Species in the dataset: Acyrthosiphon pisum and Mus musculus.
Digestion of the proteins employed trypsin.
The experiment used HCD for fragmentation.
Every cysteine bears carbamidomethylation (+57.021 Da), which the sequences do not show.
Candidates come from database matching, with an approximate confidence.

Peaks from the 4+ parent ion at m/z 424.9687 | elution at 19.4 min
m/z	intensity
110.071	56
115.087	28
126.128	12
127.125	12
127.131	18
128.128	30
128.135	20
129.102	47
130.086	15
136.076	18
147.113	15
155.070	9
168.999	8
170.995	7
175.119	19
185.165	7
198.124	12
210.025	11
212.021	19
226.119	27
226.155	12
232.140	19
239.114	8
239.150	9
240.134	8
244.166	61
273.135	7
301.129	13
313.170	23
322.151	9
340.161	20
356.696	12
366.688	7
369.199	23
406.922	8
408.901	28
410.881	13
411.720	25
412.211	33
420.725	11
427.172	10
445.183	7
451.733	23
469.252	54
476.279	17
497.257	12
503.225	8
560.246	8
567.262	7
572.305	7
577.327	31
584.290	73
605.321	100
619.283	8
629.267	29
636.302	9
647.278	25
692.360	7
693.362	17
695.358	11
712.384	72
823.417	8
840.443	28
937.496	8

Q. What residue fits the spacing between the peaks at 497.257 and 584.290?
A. Here the gap is 87.033, a match for serine (S) with its residue mass of 87.032.

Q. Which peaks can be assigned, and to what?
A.
175.119,y1
232.140,y2
369.199,y3
497.257,y4
584.290,y5
712.384,y6
356.696,y6++
840.443,y7
420.725,y7++
937.496,y8
469.252,y8++
313.170,y8+++
340.161,b3
503.225,b4
560.246,b5
647.278,b6
567.262,y5-NH3
695.358,y6-NH3
823.417,y7-NH3
411.720,y7-H2O++
412.211,y7-NH3++
322.151,b3-H2O
629.267,b6-H2O
619.283,a6
198.124,int PQ-CO
226.119,int PQ
239.114,int TH
273.135,int HY-CO
301.129,int HY
445.183,int HYGS
110.071,immonium H
136.076,immonium Y

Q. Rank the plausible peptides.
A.
* TTHYGSLPQKSQHGR | 0.99